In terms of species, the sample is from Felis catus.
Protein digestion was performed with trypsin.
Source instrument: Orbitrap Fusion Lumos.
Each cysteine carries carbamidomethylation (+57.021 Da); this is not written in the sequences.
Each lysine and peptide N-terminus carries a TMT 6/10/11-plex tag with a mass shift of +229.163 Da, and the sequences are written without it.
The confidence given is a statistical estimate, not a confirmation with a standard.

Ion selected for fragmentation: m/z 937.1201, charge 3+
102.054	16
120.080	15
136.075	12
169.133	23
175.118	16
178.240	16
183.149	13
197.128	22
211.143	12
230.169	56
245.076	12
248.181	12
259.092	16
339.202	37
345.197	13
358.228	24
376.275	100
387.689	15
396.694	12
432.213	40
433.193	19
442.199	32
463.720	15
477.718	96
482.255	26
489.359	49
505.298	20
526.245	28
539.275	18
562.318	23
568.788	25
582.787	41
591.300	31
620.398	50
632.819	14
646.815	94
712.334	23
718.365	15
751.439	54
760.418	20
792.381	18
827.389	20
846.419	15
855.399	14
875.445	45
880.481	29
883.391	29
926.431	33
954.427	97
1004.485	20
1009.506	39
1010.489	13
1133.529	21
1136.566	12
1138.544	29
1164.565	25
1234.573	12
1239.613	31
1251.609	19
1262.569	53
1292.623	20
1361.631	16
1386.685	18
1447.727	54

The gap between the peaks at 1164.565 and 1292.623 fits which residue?
Gap: 128.058 | Match: glutamine (Q) | Residue mass: 128.059

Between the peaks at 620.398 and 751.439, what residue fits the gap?
Difference 131.041, in line with methionine (M) (residue mass 131.040).

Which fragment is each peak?
* 376.275 = y1
* 489.359 = y2
* 620.398 = y3
* 751.439 = y4
* 880.481 = y5
* 1239.613 = y8
* 1386.685 = y9
* 345.197 = b1
* 482.255 = b2
* 539.275 = b3
* 883.391 = b6
* 442.199 = b6^2+
* 954.427 = b7
* 477.718 = b7^2+
* 526.245 = b8^2+
* 1164.565 = b9
* 582.787 = b9^2+
* 1292.623 = b10
* 646.815 = b10^2+
* 712.334 = b11^2+
* 433.193 = b6-H2O^2+
* 827.389 = b13-H2O^2+
* 855.399 = a6
* 926.431 = a7
* 1136.566 = a9
* 183.149 = int. PL-CO
* 211.143 = int. PL
* 259.092 = int. EE
* 339.202 = int. PLQ
* 102.054 = E immonium
* 120.080 = F immonium
* 230.169 = whole tag

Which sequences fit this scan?
DHGPSCAPLQMFTEEEMMIK
Confidence in the match: almost certain
Runners-up: none close

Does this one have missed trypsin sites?
No site was missed.